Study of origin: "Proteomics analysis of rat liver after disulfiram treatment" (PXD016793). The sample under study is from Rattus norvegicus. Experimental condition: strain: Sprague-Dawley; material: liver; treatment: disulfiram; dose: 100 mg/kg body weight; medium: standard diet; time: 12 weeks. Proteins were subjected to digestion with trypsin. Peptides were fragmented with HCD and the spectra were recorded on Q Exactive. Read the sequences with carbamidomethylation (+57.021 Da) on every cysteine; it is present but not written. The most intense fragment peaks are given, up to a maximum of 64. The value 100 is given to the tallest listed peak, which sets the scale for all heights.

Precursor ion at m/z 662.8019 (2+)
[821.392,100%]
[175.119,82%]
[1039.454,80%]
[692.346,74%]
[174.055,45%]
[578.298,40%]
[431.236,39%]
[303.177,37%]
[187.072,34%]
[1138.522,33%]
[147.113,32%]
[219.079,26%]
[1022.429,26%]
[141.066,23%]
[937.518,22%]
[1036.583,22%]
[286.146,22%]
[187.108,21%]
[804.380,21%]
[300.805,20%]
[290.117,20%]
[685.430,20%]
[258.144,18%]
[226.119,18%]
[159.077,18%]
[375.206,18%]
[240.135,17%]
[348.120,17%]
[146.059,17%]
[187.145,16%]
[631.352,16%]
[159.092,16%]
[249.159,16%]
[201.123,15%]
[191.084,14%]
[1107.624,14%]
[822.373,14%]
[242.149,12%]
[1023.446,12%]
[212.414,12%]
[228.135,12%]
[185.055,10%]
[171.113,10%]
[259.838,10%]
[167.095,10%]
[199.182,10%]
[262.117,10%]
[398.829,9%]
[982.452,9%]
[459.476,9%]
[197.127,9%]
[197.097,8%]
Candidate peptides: {"ADVW[+31.9898]ENFQQR": "90%"}
Modified residues: dioxidation on W4 | Formula: C57H81N17O20 | Theoretical neutral mass: 1323.5844 Da | Error: +3.7 ppm | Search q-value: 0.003 | Species: Rattus norvegicus | Observed mass: 1323.589 Da | Order not fixed by the main ion series: A1-D2
What each peak is:
m/z 159.077: a2
m/z 159.092: W immonium
m/z 175.119: y1
m/z 187.072: b2
m/z 258.144: a3
m/z 262.117: NF internal
m/z 286.146: y2-NH3
m/z 303.177: y2
m/z 348.120: W[+31.9898]E internal
m/z 431.236: y3
m/z 578.298: y4
m/z 692.346: y5
m/z 821.392: y6
m/z 1022.429: b8
m/z 1039.454: y7
m/z 1138.522: y8